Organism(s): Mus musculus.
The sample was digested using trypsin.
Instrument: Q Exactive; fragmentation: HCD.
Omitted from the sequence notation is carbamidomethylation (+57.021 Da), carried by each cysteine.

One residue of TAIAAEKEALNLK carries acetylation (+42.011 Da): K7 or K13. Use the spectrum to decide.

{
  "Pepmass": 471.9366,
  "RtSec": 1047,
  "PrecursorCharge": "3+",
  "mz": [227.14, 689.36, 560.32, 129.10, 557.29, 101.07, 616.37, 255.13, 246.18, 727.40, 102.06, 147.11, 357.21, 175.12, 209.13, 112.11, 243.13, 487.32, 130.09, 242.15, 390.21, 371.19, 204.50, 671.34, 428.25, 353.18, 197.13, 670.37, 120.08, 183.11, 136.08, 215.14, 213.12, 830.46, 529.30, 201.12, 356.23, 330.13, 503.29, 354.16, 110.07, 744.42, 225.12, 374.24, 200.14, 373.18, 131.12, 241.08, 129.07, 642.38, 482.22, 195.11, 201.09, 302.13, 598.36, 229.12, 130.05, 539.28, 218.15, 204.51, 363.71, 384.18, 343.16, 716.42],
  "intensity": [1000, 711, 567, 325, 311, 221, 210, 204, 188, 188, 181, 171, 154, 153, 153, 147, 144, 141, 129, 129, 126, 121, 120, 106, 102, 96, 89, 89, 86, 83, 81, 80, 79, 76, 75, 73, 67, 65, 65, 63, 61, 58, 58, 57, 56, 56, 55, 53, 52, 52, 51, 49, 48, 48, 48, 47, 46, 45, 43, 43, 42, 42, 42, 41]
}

TAIAAEK[Acetyl]EALNLK, with K7 as the site. A fit to y1 at 147.11, y4 at 487.32 and b7 at 727.40 is obtained with K7 and not with K13.

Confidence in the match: probable, 90%
Annotation:
102.06: imm(E)
129.10: y1-H2O
130.09: y1-NH3
147.11: y1
356.23: y3-H2O
357.21: b4
374.24: y3
428.25: b5
487.32: y4
529.30: y9++
539.28: b6-H2O
557.29: b6
670.37: y6-NH3
727.40: b7